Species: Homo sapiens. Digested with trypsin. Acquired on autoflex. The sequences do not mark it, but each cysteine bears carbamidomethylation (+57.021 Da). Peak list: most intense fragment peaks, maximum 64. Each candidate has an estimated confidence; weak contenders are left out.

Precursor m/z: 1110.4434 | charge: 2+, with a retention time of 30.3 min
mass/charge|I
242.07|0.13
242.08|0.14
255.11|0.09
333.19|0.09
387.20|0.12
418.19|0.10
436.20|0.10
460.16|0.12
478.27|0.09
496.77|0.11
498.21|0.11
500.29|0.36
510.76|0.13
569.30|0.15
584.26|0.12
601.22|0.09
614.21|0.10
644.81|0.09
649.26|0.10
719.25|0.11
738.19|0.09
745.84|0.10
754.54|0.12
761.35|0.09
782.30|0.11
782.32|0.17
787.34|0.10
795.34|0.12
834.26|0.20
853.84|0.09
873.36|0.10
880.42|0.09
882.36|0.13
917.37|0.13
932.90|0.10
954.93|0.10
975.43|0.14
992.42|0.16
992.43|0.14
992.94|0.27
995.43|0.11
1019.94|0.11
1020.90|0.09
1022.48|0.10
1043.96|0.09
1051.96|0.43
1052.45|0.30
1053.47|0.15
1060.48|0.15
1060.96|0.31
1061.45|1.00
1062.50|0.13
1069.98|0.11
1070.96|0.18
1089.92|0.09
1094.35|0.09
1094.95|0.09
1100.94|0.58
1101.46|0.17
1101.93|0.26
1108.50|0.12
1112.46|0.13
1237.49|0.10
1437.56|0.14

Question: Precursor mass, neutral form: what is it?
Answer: 2218.872 Da [(m/z − 1.00728) × 2].

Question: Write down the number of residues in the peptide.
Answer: Number of residues: 20.

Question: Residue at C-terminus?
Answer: Arginine, i.e. R.

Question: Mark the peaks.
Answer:
* 500.29 = y_4+
* 782.32 = y_6+
* 995.43 = y_8+
* 1108.50 = y_9+
* 460.16 = b_5+
* 719.25 = b_8+
* 834.26 = b_9+
* 569.30 = y_5-H3PO4+
* 649.26 = y_5-H2O+
* 644.81 = y_11-H3PO4++
* 745.84 = y_13-H3PO4++
* 975.43 = y_18-H3PO4++
* 242.08 = b_3-H2O+
* 614.21 = b_7-H2O+
* 1094.35 = b_11-H2O+
* 1061.45 = prec-H3PO4++
* 1101.93 = prec-NH3++

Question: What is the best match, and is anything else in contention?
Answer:
#1 GDSEAGDSDYDLGRDS(+79.97)PIDR: 0.99